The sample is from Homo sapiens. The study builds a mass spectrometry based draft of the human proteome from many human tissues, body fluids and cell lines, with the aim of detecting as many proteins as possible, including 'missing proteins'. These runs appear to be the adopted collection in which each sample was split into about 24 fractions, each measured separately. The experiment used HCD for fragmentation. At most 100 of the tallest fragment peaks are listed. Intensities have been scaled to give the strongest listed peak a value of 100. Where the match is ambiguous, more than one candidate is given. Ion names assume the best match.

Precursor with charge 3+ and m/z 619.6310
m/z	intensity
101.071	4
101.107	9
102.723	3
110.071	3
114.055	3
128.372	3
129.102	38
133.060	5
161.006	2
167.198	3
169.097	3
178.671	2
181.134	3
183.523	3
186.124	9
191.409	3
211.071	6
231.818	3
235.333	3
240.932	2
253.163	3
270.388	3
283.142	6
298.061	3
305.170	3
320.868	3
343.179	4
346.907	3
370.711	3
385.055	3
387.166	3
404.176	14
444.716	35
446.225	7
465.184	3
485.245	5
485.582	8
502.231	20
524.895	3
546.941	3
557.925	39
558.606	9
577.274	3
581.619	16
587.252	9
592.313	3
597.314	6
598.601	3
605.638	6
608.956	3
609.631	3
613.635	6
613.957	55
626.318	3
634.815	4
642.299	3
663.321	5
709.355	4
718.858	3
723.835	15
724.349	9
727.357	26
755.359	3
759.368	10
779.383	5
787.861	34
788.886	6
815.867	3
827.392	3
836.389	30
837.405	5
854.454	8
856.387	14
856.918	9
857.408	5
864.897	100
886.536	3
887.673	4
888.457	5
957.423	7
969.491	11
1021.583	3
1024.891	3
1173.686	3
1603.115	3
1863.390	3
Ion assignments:
  133.060 y1
  404.176 y4
  444.716 y8^2
  502.231 y9^2
  723.835 y14^2
  787.861 y16^2
  836.389 y17^2
  557.925 y17^3
  864.897 y18^2
  186.124 b2
  626.318 b8
  727.357 b15^2
  827.392 y17-18^2
  856.387 y18-17^2
  169.097 b2-17
  837.405 b10-17
  718.858 b15-17^2
  101.107 a1
  613.635 prec-18^3
  613.957 prec-17^3
  283.142 internal GPGA
Proposed peptide: KGPGAGSALDDGRRDPSSN 99%
Calculated mass: 1855.8773 Da | Backbone bonds with an ion: 9 of 18 | From protein: AP-2 complex subunit alpha-1 (AP2A1, O95782) | Location: 620-638 | Organism: Homo sapiens | Neutral mass: 1855.871 Da | Residues the ladder does not order: G4-A5, G6-A8, L9-D10, G12-D15, P16-S18